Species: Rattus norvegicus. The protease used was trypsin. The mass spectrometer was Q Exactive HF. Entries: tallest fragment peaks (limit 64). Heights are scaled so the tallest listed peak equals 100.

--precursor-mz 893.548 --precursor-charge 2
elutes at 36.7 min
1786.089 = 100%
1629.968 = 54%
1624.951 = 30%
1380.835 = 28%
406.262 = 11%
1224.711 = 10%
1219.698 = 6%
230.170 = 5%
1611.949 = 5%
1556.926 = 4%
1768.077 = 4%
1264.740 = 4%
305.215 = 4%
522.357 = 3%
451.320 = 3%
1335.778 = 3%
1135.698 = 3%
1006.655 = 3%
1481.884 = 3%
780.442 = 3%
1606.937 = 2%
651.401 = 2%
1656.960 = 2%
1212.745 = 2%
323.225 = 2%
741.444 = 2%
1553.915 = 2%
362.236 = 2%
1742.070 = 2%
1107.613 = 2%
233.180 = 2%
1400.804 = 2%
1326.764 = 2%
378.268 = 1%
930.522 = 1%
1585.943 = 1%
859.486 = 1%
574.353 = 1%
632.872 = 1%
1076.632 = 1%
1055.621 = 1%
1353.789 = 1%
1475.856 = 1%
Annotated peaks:
mz,ion
451.320,y1
522.357,y2
651.401,y3
780.442,y4
1212.745,y5
1380.835,y7
406.262,b1
574.353,b3
1006.655,b4
1135.698,b5
1264.740,b6
632.872,b6^2
1335.778,b7
378.268,a1
1786.089,precursor
859.486,PAK(+304.21)EE internal
930.522,PAK(+304.21)EEA internal
305.215,tag ion
Leading candidate: (+304.21)-TPAK(+304.21)EEAK(+304.21)
Conf.: very high, 99%
Modified residues: a TMTpro tag on the N-terminus, a TMTpro tag on K4 and a TMTpro tag on K8
Calculated mass: 1785.0818 Da
Cleavages seen: 6 of 7
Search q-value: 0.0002
Observed mass: 1785.081 Da
Order taken from the database: P2-A3